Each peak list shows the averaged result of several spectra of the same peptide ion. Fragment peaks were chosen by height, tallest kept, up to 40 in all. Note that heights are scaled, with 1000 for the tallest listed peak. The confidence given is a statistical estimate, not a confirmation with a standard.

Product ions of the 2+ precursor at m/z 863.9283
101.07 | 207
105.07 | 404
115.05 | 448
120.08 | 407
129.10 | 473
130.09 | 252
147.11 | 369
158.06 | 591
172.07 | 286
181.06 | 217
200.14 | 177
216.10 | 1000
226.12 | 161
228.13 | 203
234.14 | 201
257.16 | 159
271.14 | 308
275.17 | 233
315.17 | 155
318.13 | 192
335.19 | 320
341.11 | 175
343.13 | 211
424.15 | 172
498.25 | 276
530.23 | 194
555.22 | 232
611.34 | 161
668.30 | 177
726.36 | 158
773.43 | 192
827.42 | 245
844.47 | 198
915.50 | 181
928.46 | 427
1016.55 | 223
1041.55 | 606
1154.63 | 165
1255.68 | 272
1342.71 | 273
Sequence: (+43.01)-AGNGETILTSELYTSK (prob. 99%)
Molecular formula: C73H119N19O29; Theoretical neutral mass: 1725.8421 Da; Matched intensity: 47%; Bonds covered: 13 of 15; From protein: UPF0339 protein YegP (yegP, P76402)
Peak annotations: y1 at 147.11, y2 at 234.14, y3 at 335.19, y4 at 498.25, y5 at 611.34, y7 at 827.42, y8 at 928.46, y9 at 1041.55, y10 at 1154.63, y11 at 1255.68, b1 at 115.05, b2 at 172.07, b4 at 343.13, y1-18 at 129.10, y1-17 at 130.09, b6-18 at 555.22, b7-18 at 668.30, int(TSE) at 318.13

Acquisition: Origin (species): Escherichia coli. Fragmentation type: HCD.